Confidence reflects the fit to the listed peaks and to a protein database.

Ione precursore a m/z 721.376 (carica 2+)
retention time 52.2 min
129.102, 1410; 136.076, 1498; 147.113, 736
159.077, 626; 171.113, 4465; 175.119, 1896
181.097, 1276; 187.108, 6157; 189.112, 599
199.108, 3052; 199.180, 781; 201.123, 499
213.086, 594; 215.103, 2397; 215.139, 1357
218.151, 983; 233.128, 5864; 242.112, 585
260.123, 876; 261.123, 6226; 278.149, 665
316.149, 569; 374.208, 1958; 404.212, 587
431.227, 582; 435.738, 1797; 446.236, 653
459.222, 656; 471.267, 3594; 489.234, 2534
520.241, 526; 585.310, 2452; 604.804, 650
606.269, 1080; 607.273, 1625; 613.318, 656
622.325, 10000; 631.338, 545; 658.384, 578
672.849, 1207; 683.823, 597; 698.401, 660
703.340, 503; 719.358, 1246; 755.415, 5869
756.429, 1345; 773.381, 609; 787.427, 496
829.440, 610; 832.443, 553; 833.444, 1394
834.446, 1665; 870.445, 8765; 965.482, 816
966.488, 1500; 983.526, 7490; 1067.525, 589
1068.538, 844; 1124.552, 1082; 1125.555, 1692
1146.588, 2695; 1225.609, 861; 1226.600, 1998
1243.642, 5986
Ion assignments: 136.076 is imm(Y); 171.113 is a2; 175.119 is y1; 181.097 is b2-H2O; 199.108 is b2; 233.128 is internal PY-CO; 261.123 is internal PY; 278.149 is b3-H2O; 374.208 is internal PYL; 431.227 is a4; 459.222 is b4; 471.267 is y4; 489.234 is internal PYLD; 585.310 is y5; 613.318 is y11-H2O 2+; 622.325 is y11 2+; 672.849 is y12 2+; 755.415 is y7; 870.445 is y8; 983.526 is y9; 1068.538 is b10; 1146.588 is y10; 1243.642 is y11
Possible sequences:
  PTPYLDGLNPAQR: 99%
Elemental formula: C64H100N18O20; Calculated mass: 1440.7361 Da; Matched intensity: 64%; Bonds covered: 10 of 12; Protein: DNA 3'-5' helicase (Pden_4295, A1BA15); Residues: 28-40; Taxon: Paracoccus denitrificans; Residues whose order the peaks leave open: G7-L8, A11-Q12

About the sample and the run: The sample was sourced from Paracoccus denitrificans SD1. Experimental condition: material: cells. The proteins were cleaved with trypsin. The fragmentation method was HCD, and the measurements were made on Orbitrap Exploris 480.